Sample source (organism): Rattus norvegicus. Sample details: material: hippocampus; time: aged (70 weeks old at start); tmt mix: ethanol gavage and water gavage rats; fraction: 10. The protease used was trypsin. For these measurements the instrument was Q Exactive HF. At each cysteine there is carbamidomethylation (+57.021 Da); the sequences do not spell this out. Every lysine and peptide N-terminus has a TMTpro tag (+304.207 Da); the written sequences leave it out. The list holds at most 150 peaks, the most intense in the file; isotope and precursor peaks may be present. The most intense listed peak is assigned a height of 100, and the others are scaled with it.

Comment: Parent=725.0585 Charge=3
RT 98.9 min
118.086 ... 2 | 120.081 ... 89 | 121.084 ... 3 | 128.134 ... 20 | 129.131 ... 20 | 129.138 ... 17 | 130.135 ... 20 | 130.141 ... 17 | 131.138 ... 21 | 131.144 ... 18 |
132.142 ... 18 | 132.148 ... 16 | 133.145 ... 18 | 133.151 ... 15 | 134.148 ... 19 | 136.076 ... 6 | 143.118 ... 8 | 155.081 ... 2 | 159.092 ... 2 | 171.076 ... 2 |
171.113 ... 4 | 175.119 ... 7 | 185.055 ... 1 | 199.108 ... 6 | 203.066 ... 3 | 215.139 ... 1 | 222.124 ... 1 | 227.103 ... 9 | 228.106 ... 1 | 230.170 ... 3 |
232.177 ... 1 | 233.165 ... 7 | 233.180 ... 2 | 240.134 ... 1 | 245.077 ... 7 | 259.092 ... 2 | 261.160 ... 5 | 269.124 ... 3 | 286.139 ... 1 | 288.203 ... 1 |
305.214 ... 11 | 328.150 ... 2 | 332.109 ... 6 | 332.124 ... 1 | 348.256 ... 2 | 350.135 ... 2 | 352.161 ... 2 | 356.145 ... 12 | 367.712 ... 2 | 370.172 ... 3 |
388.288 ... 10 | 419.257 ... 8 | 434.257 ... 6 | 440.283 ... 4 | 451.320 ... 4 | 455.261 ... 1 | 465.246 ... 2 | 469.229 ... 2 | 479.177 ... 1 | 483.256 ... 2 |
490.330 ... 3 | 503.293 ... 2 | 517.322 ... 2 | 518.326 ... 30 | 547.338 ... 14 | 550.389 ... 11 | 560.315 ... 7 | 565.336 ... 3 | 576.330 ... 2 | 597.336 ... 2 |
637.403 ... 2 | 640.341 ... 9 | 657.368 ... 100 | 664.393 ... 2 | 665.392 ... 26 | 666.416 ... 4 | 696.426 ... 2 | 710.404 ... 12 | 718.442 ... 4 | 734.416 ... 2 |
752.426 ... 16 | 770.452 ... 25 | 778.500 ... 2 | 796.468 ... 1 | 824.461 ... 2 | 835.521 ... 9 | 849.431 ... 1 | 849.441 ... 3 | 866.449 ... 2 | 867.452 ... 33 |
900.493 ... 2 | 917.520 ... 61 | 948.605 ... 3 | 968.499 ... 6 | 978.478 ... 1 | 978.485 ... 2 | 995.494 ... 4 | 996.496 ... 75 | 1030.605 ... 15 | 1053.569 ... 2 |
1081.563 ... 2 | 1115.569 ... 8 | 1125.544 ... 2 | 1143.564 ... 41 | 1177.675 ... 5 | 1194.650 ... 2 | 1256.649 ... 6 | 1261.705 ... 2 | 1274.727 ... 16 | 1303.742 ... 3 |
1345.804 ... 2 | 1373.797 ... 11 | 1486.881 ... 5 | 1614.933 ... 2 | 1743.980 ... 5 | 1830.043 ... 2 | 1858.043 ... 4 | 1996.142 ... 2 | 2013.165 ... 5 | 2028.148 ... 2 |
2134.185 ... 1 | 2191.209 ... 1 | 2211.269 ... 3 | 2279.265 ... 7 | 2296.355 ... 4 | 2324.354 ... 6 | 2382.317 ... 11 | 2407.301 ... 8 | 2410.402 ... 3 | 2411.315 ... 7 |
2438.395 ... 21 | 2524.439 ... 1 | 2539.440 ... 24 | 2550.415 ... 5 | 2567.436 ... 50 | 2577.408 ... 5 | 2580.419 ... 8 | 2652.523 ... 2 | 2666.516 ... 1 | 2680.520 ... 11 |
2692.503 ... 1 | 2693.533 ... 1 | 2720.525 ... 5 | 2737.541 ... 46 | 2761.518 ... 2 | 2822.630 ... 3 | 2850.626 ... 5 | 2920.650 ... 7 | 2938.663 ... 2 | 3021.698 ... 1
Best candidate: NVFSDEFIFLPGNTLR
Certainty: 0.99
Other possibilities: none
Elemental formula: C95[13C]7H154N22[15N]2O28
Calculated monoisotopic mass: 2172.1540 Da
Mass error: -0.1 ppm
Protein's organism: Rattus norvegicus
Observed mass: 2172.154 Da
Order not fixed by the main ion series: N13-T14
Matched peaks: y6 (657.368), immonium F (120.081), b6 (996.496), y8 (917.520), b7 (1143.564), b5 (867.452), b2 (518.326), b3 (665.392), y7 (770.452), reporter ion (131.138), reporter ion (128.134), reporter ion (130.135), reporter ion (129.131), reporter ion (134.148), reporter ion (133.145), reporter ion (132.142), reporter ion (131.144), reporter ion (130.141), reporter ion (129.138), reporter ion (132.148), b4 (752.426), y9 (1030.605), reporter ion (133.151), whole tag (305.214), y6-NH3 (640.341), b1 (419.257), a7 (1115.569), y5 (560.315), int(FI-CO) (233.165), y1 (175.119), int(DE) (245.077), b8 (1256.649), int(SDE) (332.109), a6 (968.499), y10 (1177.675), int(FI) (261.160), int(SD) (203.066), b5-H2O (849.441), int(PGN) (269.124), a2 (490.330), immonium F isotope (121.084), int(PGNT) (370.172), b6-H2O (978.485), b4-H2O (734.416), a3 (637.403), int(PG) (155.081), int(FSD) (350.135), b7-H2O (1125.544), y8-NH3 (900.493), int(PGNTL) (483.256), y4 (503.293), int(TL) (215.139), int(FSDE) (479.177), int(FSD-H2O) (332.124), y2 (288.203), int(SD-H2O) (185.055)